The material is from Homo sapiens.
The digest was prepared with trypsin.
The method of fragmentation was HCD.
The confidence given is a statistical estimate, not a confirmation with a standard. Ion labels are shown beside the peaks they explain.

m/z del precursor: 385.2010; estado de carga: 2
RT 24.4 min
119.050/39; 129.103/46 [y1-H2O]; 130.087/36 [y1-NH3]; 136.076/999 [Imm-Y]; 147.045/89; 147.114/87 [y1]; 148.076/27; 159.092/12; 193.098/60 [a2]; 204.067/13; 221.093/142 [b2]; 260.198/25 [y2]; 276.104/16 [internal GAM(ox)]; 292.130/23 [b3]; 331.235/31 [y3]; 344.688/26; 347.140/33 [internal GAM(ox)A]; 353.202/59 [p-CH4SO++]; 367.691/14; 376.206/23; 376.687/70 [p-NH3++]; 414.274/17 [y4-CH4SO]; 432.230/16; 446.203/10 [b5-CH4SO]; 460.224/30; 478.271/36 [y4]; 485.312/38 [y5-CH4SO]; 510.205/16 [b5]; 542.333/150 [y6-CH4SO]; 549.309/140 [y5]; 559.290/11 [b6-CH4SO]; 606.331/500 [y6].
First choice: YGAM(ox)ALK, 0.99
Modifications: oxidation on M4; Chemical formula: C34H56N8O10S; Calculated monoisotopic mass: 768.3840 Da; Precursor mass error: +4.5 ppm; Explained intensity: 90%; Taxon: Homo sapiens